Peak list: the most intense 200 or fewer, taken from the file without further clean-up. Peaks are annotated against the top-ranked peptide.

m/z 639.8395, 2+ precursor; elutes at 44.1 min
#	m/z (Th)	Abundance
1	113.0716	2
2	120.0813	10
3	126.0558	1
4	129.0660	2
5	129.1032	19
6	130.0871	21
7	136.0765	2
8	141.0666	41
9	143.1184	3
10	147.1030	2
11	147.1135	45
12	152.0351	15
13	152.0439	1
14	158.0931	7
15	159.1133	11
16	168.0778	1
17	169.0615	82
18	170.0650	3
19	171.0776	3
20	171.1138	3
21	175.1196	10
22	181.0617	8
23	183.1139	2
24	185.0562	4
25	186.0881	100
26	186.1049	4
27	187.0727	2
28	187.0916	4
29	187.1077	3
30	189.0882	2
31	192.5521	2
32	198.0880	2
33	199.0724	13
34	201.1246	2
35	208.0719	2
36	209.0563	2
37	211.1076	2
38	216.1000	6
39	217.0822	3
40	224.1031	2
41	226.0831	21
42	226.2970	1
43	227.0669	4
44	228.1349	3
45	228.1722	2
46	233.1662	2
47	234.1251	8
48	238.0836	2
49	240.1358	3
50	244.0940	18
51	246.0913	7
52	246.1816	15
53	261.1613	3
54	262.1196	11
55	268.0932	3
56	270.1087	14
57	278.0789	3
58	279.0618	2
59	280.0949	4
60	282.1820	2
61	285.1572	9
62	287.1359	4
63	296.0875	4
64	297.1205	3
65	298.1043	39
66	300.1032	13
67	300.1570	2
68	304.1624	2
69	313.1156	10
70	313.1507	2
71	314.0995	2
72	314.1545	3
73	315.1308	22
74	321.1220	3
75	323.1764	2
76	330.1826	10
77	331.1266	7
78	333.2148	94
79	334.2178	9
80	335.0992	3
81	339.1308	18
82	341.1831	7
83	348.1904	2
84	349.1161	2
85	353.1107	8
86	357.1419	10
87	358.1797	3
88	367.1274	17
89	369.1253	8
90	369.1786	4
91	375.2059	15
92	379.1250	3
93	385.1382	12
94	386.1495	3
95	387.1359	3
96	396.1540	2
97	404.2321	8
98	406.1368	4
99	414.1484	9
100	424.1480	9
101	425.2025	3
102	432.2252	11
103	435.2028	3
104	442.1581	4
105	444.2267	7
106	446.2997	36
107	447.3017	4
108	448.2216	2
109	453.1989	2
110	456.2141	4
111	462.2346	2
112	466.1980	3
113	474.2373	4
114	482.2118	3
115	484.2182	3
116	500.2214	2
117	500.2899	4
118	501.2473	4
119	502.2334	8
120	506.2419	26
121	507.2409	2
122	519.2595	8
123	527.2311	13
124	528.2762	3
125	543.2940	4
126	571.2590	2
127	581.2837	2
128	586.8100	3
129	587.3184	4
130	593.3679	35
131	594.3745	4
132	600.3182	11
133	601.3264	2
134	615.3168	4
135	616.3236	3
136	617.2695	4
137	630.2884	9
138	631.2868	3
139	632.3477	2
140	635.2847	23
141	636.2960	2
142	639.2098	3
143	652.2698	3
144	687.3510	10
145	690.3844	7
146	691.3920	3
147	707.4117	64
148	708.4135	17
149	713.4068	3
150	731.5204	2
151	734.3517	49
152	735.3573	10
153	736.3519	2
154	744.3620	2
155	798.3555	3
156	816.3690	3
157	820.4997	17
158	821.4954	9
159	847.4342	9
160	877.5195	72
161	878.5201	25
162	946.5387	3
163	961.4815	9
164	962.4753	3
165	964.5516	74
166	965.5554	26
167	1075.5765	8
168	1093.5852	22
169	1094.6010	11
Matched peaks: 120.08 F immonium, 129.10 y_1-H2O, 130.09 y_1-NH3, 143.12 int GL-CO, 147.11 y_1, 158.09 a_2, 159.11 int SV-CO, 168.08 b_2-H2O, 169.06 b_2-NH3, 170.07 b_2-NH3 isotope, 171.11 int GL, 183.11 int IS-H2O, 186.09 b_2, 187.09 b_2 isotope, 187.11 int SV, 189.09 int ES-CO, 199.07 int ES-H2O, 201.12 int IS, 216.10 int NE-CO, 217.08 int ES, 226.08 int NE-H2O, 228.13 int LN, 228.17 y_2-H2O, 233.17 int FI-CO, 234.13 int NF-CO, 244.09 int NE, 246.18 y_2, 261.16 int FI, 262.12 int NF, 285.16 int GLN, 287.14 a_3, 297.12 b_3-H2O, 298.10 b_3-NH3, 313.12 int NES-H2O, 315.13 b_3, 330.18 int FIS-H2O, 331.13 int NES, 333.21 y_3, 334.22 y_3 isotope, 348.19 int FIS, 375.21 int LNF, 385.14 b_4-NH3, 432.23 int GLNF, 442.16 b_5-NH3, 446.30 y_4, 447.30 y_4 isotope, 462.23 int NFIS, 593.37 y_5, 594.37 y_5 isotope, 690.38 y_6-NH3, 691.39 y_6-NH3 isotope, 707.41 y_6, 708.41 y_6 isotope, 820.50 y_7, 877.52 y_8, 878.52 y_8 isotope, 946.54 y_9-H2O, 964.55 y_9, 965.56 y_9 isotope, 1075.58 y_10-H2O, 1093.59 y_10
Assignment: ANESGLNFISVK
Estimated confidence: 99%
Calculated monoisotopic mass: 1277.6616 Da
Precursor error: +2.3 ppm
Intensity explained: 64%
Bonds covered: 10 of 11
Taxon: Homo sapiens
Order taken from the database: A1-N2

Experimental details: Sample organism: Homo sapiens. Precursor fragmentation: HCD.